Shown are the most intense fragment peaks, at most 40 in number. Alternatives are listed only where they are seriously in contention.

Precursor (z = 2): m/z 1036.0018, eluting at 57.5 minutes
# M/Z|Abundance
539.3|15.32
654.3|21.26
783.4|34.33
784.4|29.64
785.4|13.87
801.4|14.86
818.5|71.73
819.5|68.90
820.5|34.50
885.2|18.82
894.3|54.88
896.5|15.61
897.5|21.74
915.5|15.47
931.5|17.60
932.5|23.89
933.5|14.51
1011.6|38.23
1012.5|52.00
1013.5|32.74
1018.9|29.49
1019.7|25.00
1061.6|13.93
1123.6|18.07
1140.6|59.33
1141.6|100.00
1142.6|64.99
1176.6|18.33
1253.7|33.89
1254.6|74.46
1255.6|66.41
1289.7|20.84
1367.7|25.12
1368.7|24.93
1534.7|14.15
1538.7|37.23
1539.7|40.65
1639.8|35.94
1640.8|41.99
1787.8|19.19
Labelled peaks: 539.3 (y5) | 654.3 (y6 +D) | 783.4 (y7 +E) | 896.5 (y8 +I) | 1011.6 (y9 +D) | 1140.6 (y10 +E) | 1253.7 (y11 +I) | 818.5 (b7) | 931.5 (b8 +I) | 1123.6 (y10-NH3) | 801.4 (b7-NH3)
Sequences that fit:
- (+57.02)-LDFTGNLIEDIEDGTFSK	outside chance

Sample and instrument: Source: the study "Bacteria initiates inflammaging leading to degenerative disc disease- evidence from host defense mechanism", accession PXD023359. This one is from Homo sapiens. The sample: clinical group: degenerated disc. For digestion, trypsin was used. For these measurements the instrument was LTQ Orbitrap Velos and fragmentation was done by CID. Fragment masses are of low resolution, good to about 0.5 m/z.